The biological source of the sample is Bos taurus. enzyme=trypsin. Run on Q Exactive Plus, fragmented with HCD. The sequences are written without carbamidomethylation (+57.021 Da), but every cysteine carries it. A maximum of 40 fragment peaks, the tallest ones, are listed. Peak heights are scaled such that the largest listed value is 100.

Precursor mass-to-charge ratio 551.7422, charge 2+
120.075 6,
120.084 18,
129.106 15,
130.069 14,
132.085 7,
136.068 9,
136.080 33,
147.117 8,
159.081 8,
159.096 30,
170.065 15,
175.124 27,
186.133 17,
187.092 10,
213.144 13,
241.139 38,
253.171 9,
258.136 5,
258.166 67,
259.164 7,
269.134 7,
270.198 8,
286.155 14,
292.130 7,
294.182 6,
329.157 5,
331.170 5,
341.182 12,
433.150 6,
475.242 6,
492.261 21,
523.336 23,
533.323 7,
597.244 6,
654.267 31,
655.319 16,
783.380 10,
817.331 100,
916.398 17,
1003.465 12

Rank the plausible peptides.
WVYGFCDR - confident

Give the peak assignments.
286.155: b2; 433.150: y3-NH3; 597.244: y4; 654.267: y5; 817.331: y6; 916.398: y7

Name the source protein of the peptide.
Beta-crystallin B1 (CRYBB1, P07318), residues 176 to 183.